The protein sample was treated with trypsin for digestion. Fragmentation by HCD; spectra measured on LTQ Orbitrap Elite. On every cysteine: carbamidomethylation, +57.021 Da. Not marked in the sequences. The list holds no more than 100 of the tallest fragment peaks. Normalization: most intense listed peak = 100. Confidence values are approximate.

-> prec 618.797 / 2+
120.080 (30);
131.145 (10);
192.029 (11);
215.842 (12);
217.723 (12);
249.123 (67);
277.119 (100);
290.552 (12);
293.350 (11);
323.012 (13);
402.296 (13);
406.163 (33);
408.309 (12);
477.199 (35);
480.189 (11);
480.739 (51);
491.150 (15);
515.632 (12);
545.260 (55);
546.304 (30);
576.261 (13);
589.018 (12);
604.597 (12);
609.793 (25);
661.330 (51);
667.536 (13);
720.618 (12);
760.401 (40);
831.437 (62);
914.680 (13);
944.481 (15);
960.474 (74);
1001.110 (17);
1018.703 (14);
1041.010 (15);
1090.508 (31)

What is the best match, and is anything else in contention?
FEEAVDRNEK, secure, 99%

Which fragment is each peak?
120.080: imm. F; 249.123: a2; 277.119: b2; 406.163: b3; 477.199: b4; 480.739: y8 2+; 545.260: y9 2+; 546.304: y4; 576.261: b5; 609.793: precursor-H2O 2+; 661.330: y5; 760.401: y6; 831.437: y7; 960.474: y8

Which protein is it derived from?
Mitochondrial outer membrane protein OM45 (OM45, P16547), residues 143 to 152.

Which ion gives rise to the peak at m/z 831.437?
The peak at m/z 831.437 comes from y7, that is, the last 7 residues (AVDRNEK), charge 1+.

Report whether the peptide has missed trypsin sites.
No cut occurred after R7, so the count is 1.